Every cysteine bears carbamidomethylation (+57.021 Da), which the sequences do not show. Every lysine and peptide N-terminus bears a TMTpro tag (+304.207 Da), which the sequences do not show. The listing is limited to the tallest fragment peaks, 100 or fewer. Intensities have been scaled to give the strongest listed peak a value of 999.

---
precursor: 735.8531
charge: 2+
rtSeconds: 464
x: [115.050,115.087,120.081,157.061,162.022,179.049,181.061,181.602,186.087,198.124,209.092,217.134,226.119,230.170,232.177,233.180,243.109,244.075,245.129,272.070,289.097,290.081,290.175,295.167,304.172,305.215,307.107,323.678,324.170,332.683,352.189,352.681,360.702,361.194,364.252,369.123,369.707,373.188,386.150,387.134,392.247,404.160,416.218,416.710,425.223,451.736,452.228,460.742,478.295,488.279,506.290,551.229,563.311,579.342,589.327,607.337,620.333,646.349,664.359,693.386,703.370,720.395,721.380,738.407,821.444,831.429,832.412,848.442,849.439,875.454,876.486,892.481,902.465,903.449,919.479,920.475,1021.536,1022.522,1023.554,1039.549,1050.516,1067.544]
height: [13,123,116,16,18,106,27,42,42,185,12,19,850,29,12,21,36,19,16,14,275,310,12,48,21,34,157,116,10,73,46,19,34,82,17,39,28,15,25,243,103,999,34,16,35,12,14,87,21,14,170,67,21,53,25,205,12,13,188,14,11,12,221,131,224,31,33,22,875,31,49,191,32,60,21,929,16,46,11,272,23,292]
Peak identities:
179.049	y1 +C
307.107	y2 +Q
404.160	y3 +P
551.229	y4 +F
392.247	b1 +S
506.290	b2 +N
607.337	b3 +T
664.359	b4 +G
721.380	b5 +G
849.439	b6 +Q
920.475	b7 +A
1067.544	b8 +F
289.097	y2-H2O
290.081	y2-NH3
386.150	y3-H2O
387.134	y3-NH3
488.279	b2-H2O
589.327	b3-H2O
646.349	b4-H2O
703.370	b5-H2O
831.429	b6-H2O
832.412	b6-NH3
902.465	b7-H2O
903.449	b7-NH3
1050.516	b8-NH3
364.252	a1
478.295	a2
579.342	a3
693.386	a5
821.444	a6
892.481	a7
1039.549	a8
115.050	internal-GG
186.087	internal-GQ
198.124	internal-PQ-CO
217.134	internal-FP-CO
226.119	internal-PQ
243.109	internal-GGQ
245.129	internal-FP
373.188	internal-FPQ
120.081	F immonium
305.215	intact tag
Peptide call: SNTGGQAFPQC - 0.99
Error: +1.5 ppm; Bonds covered: 10 of 10; From protein: Elongation factor 2 (Eef2, P58252); Protein's organism: Mus musculus; Neutral mass: 1469.692 Da; Specificity: one end was not made by the enzyme; Residues the ladder does not order: none

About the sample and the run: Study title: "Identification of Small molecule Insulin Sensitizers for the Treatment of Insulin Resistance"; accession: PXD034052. Species: Mus musculus. The study develops a luminescence-based high-throughput assay for GLUT4 translocation and identifies a small-molecule insulin sensitizer that acts through Unc119 proteins, independently of PPAR. Proteomics samples were TMTpro 16-plex labelled, pooled and fractionated, so each run holds a mix of conditions. The sample: multiplex: pooled TMTpro-16plex channels of mixed experimental conditions. Proteins were subjected to digestion with trypsin. Acquisition details: instrument Orbitrap Eclipse, fragmentation HCD.